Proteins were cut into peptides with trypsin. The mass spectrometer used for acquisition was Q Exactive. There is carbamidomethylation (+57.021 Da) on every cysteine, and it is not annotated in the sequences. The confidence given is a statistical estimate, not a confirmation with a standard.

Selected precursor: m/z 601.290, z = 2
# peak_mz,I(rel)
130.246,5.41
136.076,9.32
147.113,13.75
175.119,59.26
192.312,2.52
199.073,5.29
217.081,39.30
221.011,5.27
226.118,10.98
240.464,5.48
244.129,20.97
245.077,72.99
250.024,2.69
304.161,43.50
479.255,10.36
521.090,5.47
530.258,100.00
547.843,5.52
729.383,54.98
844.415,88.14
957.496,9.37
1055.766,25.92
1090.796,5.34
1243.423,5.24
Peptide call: DEIDKAPEER
Match probability: 99%
Modified residues: none
Bonds covered: 6 of 9
Observed mass: 1200.565 Da
Order not shown by the fragments: D1-E2, K5-A6, P7-E8
Fragment ions:
175.119 y1
304.161 y2
530.258 y4
729.383 y6
844.415 y7
957.496 y8
479.255 y8^2
245.077 b2
217.081 a2
244.129 internal-DK